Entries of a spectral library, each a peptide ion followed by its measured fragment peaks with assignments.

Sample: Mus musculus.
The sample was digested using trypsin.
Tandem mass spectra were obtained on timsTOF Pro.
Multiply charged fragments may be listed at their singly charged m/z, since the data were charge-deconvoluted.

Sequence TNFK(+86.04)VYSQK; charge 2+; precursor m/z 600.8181
[216.097, 3] "b2"
[275.171, 1] "y2"
[362.203, 6] "y3"
[363.164, 1] "b3"
[390.208, 2]
[477.756, 1]
[504.247, 2]
[525.268, 11] "y4"
[528.277, 1]
[560.276, 2] "b4-17"
[574.296, 1]
[577.294, 6] "b4"
[577.811, 1]
[584.289, 3]
[624.334, 18] "y5"
[631.353, 1]
[655.339, 1]
[659.346, 3] "b5-17"
[674.367, 2]
[676.367, 8] "b5"
[811.432, 2] "a6"
[821.432, 1] "b6-18"
[838.465, 15] "y6"
[839.438, 6] "b6"
[843.466, 3]
[845.451, 7]
[926.461, 1] "b7"
[944.520, 2]
[955.509, 1]
[972.530, 2]
[985.536, 31] "y7"
[1015.552, 4]
[1087.571, 2]
[1099.584, 7] "y8"
[1110.545, 5]
[1165.593, 2]
[1182.603, 25]
[1200.629, 100] "parent"
[1203.510, 1]
[1223.497, 1]
Posterior probability: 90%

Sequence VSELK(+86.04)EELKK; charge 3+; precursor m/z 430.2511
[533.803, 1]
[545.306, 1]
[568.815, 1]
[646.376, 6] "y5"
[860.506, 5] "y6"
[916.472, 1]
[973.600, 9] "y7"
[975.589, 1]
[1043.568, 1]
[1084.623, 7] "y8-18"
[1102.638, 27] "y8"
[1171.657, 3] "y9-18"
[1189.668, 100] "y9"
[1200.662, 3]
[1270.729, 3]
[1288.740, 36] "parent"
[1798.990, 3]
Posterior probability: 85%